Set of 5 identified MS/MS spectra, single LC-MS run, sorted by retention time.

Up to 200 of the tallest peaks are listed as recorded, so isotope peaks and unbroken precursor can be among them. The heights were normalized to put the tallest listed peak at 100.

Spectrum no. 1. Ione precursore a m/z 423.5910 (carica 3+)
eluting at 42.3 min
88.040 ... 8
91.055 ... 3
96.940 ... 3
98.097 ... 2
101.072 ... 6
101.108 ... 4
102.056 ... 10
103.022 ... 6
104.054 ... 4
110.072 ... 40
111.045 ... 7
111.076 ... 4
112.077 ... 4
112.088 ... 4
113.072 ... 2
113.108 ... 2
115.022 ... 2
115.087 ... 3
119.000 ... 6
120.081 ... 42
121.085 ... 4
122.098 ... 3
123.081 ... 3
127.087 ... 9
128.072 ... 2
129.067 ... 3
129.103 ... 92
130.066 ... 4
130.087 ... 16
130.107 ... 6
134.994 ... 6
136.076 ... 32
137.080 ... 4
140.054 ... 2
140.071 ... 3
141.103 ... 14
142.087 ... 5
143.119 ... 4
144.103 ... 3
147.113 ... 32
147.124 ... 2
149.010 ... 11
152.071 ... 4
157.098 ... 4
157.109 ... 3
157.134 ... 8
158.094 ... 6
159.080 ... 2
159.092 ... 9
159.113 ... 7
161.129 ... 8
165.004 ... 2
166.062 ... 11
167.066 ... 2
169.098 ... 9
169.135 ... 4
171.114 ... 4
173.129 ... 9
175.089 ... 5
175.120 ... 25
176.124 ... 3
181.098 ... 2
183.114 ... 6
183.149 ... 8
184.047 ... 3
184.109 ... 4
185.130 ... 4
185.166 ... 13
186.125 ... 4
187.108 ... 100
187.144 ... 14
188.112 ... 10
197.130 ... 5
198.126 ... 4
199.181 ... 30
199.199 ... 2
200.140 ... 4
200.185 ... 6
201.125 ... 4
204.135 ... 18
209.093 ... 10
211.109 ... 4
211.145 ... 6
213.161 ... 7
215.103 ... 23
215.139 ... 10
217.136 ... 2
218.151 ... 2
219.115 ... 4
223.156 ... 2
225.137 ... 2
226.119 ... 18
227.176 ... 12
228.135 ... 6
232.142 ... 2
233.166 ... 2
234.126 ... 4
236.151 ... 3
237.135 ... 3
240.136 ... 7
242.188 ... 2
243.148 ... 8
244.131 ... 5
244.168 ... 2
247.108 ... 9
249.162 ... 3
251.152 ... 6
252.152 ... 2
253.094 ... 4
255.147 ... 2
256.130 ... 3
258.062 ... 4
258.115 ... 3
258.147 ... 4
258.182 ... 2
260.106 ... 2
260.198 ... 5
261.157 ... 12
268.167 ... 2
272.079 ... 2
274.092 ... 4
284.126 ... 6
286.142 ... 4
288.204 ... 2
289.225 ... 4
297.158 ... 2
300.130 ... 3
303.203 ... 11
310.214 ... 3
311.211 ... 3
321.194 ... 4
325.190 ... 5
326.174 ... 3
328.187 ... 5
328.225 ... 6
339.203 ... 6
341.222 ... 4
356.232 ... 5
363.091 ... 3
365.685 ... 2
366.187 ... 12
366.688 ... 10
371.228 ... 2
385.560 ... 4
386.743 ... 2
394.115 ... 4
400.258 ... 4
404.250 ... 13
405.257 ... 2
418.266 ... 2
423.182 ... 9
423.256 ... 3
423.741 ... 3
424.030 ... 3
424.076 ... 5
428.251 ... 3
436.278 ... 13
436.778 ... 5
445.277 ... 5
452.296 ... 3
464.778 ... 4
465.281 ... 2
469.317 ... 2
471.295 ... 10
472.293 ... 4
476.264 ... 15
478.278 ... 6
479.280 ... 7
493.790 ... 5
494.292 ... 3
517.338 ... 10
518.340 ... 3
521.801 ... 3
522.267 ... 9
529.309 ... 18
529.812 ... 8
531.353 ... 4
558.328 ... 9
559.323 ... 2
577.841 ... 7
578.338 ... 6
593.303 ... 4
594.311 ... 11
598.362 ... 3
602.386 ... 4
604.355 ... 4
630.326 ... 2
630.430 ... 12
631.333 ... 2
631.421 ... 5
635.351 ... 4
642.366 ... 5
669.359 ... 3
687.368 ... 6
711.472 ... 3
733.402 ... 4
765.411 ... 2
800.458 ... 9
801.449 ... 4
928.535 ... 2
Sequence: LLNKLESPLNK
Probability correct: 90%
Close rivals: none in contention
Chemical formula: C57H101N15O17
Cleavages seen: 8 of 10
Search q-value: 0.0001
Ion assignments: 129.10 -> y1-H2O, 147.11 -> y1, 199.18 -> a2, 130.09 -> y1-NH3, 261.16 -> y2, 227.18 -> b2, 471.30 -> y4, 102.06 -> immonium E, 558.33 -> y5, 800.46 -> y7, 243.15 -> y2-H2O, 687.37 -> y6, 200.19 -> a2 13C, 130.11 -> y1-H2O 13C, 244.13 -> y2-NH3, 356.23 -> y3-H2O, 464.78 -> y8++, 101.11 -> immonium K, 341.22 -> b3, 521.80 -> y9++, 669.36 -> y6-H2O, 236.15 -> y4++, 469.32 -> b4, 465.28 -> y8++ 13C

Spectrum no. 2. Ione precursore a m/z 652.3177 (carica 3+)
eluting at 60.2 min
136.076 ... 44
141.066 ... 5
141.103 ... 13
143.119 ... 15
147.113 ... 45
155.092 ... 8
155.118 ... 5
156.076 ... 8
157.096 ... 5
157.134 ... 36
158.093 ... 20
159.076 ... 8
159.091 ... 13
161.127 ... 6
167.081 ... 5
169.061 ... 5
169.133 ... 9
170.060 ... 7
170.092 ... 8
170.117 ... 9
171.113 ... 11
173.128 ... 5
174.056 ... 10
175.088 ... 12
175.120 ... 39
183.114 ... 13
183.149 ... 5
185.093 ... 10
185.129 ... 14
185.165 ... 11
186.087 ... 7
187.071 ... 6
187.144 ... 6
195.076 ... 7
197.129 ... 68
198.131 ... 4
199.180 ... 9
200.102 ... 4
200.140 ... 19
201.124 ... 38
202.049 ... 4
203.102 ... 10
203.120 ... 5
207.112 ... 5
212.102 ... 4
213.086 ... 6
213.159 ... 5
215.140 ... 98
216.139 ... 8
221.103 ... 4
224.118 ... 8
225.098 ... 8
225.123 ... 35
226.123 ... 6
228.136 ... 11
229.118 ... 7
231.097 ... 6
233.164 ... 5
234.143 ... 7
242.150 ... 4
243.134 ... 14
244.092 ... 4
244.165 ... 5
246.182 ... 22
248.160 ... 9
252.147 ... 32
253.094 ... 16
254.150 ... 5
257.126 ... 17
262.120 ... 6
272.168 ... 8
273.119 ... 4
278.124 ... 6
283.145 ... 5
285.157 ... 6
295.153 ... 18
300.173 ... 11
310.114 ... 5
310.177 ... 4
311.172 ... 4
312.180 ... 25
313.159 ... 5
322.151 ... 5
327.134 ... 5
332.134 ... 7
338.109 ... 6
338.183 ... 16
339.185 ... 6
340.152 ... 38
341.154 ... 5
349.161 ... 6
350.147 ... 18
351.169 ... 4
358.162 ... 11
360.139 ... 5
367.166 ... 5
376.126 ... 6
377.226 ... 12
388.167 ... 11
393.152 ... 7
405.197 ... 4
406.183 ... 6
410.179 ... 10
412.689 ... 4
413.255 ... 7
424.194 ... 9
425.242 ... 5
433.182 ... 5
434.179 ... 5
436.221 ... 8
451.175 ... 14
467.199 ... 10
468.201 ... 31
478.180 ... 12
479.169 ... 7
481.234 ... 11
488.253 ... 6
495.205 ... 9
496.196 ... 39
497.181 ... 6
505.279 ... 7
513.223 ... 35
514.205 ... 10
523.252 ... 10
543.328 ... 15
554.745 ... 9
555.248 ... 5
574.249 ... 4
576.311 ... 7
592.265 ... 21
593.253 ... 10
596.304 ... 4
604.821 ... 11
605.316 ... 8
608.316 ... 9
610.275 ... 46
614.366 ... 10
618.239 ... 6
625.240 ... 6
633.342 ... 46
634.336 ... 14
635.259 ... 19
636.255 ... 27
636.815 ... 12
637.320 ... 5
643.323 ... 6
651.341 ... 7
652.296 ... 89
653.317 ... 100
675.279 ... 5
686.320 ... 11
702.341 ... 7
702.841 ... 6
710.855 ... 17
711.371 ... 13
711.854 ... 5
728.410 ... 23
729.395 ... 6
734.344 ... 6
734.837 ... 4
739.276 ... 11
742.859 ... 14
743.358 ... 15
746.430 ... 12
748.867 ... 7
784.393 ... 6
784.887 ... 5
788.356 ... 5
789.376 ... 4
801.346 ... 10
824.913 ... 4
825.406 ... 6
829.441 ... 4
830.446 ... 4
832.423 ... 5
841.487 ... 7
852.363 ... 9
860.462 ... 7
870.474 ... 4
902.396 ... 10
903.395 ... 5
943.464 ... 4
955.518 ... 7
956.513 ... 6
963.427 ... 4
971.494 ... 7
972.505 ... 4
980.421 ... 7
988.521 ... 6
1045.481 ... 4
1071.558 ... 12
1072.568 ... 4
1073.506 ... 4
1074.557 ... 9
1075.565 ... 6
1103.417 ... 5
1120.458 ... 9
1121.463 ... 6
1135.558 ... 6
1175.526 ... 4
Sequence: EIDLPDHM[Oxidation]QNIGAQMVK
Probability correct: 99%
Close rivals: none in contention
Chemical formula: C82H135N23O28S2
Cleavages seen: 14 of 16
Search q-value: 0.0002
Ion assignments: 215.14 -> a2, 633.34 -> y6, 147.11 -> y1, 340.15 -> b3-H2O, 225.12 -> b2-H2O, 246.18 -> y2, 350.15 -> internal-PDH, 257.13 -> internal-GAQ, 710.86 -> y13-CH4SO++, 743.36 -> y13++ 13C, 742.86 -> y13++, 243.13 -> b2, 377.23 -> y3, 636.82 -> y11++, 746.43 -> y7, 358.16 -> b3, 388.17 -> internal-GAQM, 576.31 -> y5, 860.46 -> y8, 505.28 -> y4, 971.49 -> y9-NH3, 497.18 -> internal-PDHM[Oxidation], 734.34 -> y13-NH3++, 226.12 -> b2-H2O 13C, 988.52 -> y9, 488.25 -> y4-NH3, 625.24 -> internal-PDHM[Oxidation]Q, 729.40 -> y7-NH3, 285.16 -> internal-NIG, 1135.56 -> y10, 341.15 -> b3-H2O 13C, 637.32 -> y11++ 13C, 242.15 -> internal-IGA, 972.51 -> y9-NH3 13C

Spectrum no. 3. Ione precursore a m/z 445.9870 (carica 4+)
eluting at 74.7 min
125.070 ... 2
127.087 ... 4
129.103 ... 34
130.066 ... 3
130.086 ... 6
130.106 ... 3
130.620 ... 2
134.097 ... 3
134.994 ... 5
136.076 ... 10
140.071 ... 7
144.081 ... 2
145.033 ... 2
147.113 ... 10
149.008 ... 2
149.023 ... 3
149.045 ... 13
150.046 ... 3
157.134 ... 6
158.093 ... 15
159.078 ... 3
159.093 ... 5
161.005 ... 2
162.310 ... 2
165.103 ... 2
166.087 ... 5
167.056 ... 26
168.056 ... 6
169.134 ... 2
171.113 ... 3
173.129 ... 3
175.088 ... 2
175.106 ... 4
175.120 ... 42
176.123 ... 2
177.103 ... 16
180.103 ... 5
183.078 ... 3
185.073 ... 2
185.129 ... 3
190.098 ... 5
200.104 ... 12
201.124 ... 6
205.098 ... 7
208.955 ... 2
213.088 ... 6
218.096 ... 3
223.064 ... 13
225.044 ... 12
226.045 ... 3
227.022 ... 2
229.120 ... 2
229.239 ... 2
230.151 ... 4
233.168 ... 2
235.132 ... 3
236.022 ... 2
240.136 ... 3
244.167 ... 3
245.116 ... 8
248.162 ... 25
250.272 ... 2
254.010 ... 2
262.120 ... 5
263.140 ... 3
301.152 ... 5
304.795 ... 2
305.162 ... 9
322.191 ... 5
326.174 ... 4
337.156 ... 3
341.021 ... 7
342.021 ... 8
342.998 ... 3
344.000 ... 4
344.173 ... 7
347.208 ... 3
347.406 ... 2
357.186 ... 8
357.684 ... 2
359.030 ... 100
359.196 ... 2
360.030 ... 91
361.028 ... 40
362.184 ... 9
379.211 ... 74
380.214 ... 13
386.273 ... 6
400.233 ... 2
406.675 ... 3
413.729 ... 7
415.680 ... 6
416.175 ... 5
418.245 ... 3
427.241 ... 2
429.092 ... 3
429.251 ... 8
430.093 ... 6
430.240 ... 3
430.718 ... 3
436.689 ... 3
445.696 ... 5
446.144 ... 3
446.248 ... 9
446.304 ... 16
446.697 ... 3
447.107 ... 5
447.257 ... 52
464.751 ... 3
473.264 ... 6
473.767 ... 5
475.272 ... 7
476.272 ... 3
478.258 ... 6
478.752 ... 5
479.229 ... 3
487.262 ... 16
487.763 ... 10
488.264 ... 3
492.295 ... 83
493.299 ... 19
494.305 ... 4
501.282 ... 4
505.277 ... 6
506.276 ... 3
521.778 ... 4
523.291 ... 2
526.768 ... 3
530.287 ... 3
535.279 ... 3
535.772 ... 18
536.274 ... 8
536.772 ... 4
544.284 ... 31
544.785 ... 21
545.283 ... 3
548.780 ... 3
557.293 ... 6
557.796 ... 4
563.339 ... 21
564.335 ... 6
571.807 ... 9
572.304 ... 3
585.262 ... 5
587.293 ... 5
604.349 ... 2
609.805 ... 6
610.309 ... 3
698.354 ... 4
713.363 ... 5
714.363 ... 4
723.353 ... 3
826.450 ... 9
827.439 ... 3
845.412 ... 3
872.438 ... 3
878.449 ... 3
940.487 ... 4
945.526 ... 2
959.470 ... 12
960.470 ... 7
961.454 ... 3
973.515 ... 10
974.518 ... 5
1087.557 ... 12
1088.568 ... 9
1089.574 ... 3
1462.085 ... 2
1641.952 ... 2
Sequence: KSERPDLFNMAIGFR
Probability correct: 99%
Close rivals: none in contention
Chemical formula: C79H125N23O22S
Cleavages seen: 10 of 14
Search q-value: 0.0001
Ion assignments: 492.30 -> y4, 379.21 -> y3, 175.12 -> y1, 544.28 -> b9++, 544.79 -> b9++ 13C, 563.34 -> y5, 493.30 -> y4 13C, 535.77 -> b9-NH3++, 487.26 -> b8++, 158.09 -> y1-NH3, 380.21 -> y3 13C, 1087.56 -> b9, 973.52 -> b8, 487.76 -> b8++ 13C, 305.16 -> y2-NH3, 362.18 -> y3-NH3, 826.45 -> b7, 1088.57 -> b9 13C, 357.19 -> b6++, 536.27 -> b9-NH3++ 13C, 413.73 -> b7++, 475.27 -> y4-NH3, 609.81 -> b10++, 478.26 -> b8-H2O++, 478.75 -> b8-NH3++, 713.36 -> b6, 322.19 -> y2, 974.52 -> b8 13C, 501.28 -> b4, 714.36 -> b6 13C, 494.31 -> y4 13C2, 326.17 -> internal-PDL, 536.77 -> b9-NH3++ 13C2, 610.31 -> b10++ 13C, 545.28 -> b9++ 13C2, 476.27 -> y4-NH3 13C, 535.28 -> b9-H2O++, 488.26 -> b8++ 13C2, 1089.57 -> b9 13C2, 945.53 -> a8, 176.12 -> y1 13C

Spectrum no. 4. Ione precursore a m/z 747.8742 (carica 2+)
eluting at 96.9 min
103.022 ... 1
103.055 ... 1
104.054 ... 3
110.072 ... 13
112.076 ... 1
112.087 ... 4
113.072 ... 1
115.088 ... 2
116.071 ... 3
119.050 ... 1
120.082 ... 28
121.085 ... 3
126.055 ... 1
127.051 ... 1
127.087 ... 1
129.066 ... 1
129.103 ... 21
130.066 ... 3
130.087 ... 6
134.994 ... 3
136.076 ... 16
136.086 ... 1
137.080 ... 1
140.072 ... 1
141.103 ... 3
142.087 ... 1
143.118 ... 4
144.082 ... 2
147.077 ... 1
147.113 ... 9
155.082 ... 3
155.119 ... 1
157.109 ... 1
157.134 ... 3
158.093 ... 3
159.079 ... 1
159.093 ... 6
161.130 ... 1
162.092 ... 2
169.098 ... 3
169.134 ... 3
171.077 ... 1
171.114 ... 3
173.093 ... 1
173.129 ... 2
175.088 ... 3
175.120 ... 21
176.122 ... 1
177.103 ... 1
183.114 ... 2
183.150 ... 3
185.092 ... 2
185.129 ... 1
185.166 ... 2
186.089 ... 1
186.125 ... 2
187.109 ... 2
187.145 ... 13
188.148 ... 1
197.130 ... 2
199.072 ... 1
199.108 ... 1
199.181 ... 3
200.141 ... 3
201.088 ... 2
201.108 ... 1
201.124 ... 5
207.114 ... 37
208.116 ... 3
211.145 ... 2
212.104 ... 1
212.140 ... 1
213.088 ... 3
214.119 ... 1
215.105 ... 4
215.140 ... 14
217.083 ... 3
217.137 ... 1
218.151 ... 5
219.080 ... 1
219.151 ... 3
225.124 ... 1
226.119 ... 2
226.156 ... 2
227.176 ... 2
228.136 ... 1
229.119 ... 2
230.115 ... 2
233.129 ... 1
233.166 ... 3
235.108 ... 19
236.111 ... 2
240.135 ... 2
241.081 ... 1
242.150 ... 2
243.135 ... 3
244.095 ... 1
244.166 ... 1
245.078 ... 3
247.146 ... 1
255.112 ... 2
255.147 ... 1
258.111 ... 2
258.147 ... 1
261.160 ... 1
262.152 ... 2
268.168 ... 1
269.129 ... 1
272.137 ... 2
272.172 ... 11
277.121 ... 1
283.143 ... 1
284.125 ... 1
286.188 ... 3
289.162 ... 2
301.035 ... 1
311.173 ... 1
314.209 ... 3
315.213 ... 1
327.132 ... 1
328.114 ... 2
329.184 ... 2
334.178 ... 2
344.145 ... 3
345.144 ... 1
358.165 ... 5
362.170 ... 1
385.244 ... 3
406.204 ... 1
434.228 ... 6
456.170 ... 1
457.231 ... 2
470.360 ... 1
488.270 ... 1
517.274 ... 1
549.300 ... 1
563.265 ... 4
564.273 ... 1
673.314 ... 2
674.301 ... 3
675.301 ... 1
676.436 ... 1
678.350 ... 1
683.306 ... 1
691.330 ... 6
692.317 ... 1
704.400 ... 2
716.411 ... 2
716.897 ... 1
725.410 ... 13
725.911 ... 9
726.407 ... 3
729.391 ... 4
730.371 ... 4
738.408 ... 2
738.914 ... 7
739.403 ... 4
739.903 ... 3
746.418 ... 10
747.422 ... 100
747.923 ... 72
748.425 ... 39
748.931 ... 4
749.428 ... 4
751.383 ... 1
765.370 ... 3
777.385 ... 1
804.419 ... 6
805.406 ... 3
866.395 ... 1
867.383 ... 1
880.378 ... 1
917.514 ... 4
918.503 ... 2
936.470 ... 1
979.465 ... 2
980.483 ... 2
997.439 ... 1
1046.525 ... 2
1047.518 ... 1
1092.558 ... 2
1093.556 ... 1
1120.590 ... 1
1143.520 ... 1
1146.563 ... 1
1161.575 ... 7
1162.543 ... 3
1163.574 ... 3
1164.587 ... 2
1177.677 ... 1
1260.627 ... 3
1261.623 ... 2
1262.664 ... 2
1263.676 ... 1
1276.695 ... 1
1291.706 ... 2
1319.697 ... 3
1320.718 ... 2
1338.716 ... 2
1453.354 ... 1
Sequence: SFVDELIQESEAK
Probability correct: 99%
Close rivals: none in contention
Chemical formula: C65H103N15O25
Cleavages seen: 10 of 12
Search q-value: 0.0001
Ion assignments: 207.11 -> a2, 120.08 -> immonium F, 129.10 -> y1-H2O, 235.11 -> b2, 147.11 -> y1, 1161.58 -> y10, 691.33 -> b6, 804.42 -> b7, 130.09 -> y1-NH3, 434.23 -> y4, 358.17 -> internal-DEL, 218.15 -> y2, 201.12 -> y2-NH3, 917.51 -> y8, 563.27 -> y5, 200.14 -> y2-H2O, 674.30 -> y6-NH3, 344.15 -> internal-VDE, 208.12 -> a2 13C, 1260.63 -> y11, 121.09 -> immonium F 13C, 329.18 -> y3-H2O, 673.31 -> b6-H2O, 236.11 -> b2 13C, 1046.53 -> y9, 334.18 -> b3, 1261.62 -> y11 13C, 457.23 -> internal-VDEL, 564.27 -> y5 13C, 327.13 -> internal-QES-H2O, 675.30 -> y6-NH3 13C, 362.17 -> internal-FVD, 345.14 -> internal-QES

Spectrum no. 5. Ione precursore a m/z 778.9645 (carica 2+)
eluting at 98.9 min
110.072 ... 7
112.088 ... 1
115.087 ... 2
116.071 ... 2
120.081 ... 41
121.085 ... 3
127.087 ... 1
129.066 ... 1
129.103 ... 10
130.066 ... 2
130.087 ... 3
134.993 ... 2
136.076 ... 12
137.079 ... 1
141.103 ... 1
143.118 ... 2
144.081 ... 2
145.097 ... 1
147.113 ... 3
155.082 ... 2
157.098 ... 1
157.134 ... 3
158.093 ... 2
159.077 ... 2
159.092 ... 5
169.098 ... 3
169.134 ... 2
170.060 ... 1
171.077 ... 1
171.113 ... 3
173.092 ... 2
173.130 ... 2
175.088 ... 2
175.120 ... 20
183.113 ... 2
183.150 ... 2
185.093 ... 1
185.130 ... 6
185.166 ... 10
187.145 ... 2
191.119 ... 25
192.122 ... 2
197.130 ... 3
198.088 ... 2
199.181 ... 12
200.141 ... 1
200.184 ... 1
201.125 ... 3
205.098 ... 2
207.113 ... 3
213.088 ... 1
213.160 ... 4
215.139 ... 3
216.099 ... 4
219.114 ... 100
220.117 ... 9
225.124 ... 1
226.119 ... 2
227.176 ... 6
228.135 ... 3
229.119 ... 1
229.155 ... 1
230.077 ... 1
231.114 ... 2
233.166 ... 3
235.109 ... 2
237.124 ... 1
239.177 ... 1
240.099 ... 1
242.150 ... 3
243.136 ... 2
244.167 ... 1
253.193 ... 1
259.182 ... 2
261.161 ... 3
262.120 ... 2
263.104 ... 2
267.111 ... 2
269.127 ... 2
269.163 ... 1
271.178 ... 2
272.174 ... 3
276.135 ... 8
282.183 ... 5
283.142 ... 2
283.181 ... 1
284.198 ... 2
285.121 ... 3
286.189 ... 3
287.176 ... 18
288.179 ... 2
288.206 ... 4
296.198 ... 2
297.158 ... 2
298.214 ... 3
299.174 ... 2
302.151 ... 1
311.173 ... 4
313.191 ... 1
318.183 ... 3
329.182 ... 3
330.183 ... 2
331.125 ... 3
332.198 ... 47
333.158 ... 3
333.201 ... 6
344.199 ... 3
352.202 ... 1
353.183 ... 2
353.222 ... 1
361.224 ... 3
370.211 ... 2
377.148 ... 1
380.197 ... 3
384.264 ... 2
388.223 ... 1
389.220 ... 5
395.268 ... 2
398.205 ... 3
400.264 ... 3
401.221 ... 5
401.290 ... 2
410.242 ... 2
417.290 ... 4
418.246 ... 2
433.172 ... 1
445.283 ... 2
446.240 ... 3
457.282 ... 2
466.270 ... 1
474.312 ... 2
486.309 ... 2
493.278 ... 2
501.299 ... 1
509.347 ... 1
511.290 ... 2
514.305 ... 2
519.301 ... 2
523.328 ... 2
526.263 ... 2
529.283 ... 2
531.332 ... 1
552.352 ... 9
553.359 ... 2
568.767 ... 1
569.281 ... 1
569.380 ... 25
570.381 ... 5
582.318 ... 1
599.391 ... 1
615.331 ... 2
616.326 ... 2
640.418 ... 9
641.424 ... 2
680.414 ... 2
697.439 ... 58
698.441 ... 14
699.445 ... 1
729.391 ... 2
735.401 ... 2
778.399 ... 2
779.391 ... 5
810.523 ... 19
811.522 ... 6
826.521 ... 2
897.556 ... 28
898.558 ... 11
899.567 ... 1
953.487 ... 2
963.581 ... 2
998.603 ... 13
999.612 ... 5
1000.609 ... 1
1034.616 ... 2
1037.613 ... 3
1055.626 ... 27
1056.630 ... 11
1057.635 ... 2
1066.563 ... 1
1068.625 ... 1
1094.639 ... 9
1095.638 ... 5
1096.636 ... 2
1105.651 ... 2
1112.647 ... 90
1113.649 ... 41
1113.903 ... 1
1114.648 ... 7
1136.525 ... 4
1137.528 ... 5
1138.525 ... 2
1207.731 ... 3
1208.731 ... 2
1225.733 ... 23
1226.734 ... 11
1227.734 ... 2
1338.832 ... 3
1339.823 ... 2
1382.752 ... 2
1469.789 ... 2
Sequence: FALLGGTSIGAPALLR
Probability correct: 99%
Close rivals: none in contention
Chemical formula: C72H121N19O19
Cleavages seen: 13 of 15
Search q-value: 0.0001
Ion assignments: 219.11 -> b2, 1112.65 -> y12, 697.44 -> y7, 332.20 -> b3, 1113.65 -> y12 13C, 120.08 -> immonium F, 897.56 -> y9, 1055.63 -> y11, 191.12 -> a2, 569.38 -> y5, 1225.73 -> y13, 175.12 -> y1, 810.52 -> y8, 698.44 -> y7 13C, 998.60 -> y10, 199.18 -> internal-LL-CO, 898.56 -> y9 13C, 1056.63 -> y11 13C, 1226.73 -> y13 13C, 220.12 -> b2 13C, 1094.64 -> y12-H2O, 552.35 -> y5-NH3, 640.42 -> y6, 1114.65 -> y12 13C2, 333.20 -> b3 13C, 227.18 -> internal-LL, 811.52 -> y8 13C, 185.13 -> internal-AL, 570.38 -> y5 13C, 1095.64 -> y12-H2O 13C, 282.18 -> internal-PAL, 999.61 -> y10 13C, 288.21 -> y2, 417.29 -> a4, 216.10 -> internal-GGT, 157.13 -> internal-AL-CO, 201.13 -> internal-SI, 171.11 -> internal-LG, 298.21 -> internal-ALL, 228.14 -> internal-LGG, 1037.61 -> y11-H2O, 329.18 -> internal-LGGT, 1207.73 -> y13-H2O, 242.15 -> internal-IGA, 121.09 -> immonium F 13C, 169.10 -> internal-AP, 395.27 -> internal-PALL, 641.42 -> y6 13C, 680.41 -> y7-NH3, 297.16 -> internal-GAPA, 159.08 -> internal-GT, 401.29 -> y3, 226.12 -> internal-GAP, 271.18 -> y2-NH3, 384.26 -> y3-NH3, 198.09 -> internal-GGT-H2O, 158.09 -> y1-NH3, 1057.64 -> y11 13C2, 1227.73 -> y13 13C2, 1208.73 -> y13-H2O 13C, 143.12 -> internal-LG-CO, 553.36 -> y5-NH3 13C, 183.11 -> internal-SI-H2O, 192.12 -> a2 13C, 173.13 -> internal-SI-CO, 284.20 -> internal-LLG, 1096.64 -> y12-H2O 13C2, 445.28 -> b4, 729.39 -> b8-H2O, 899.57 -> y9 13C2, 353.22 -> internal-APAL, 141.10 -> internal-AP-CO, 699.45 -> y7 13C2, 200.18 -> internal-LL-CO 13C, 1000.61 -> y10 13C2, 112.09 -> immonium R-NH3, 129.07 -> internal-GA

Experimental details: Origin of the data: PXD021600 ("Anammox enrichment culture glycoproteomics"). Species in the dataset: Candidatus Kuenenia stuttgartensis and Candidatus Brocadia sapporoensis. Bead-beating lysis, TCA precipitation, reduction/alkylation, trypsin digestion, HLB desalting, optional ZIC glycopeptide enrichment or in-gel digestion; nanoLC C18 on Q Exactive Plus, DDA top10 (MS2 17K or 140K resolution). Experimental condition: material: enrichment culture biomass. Proteolysis was carried out with trypsin. Fragmentation by HCD.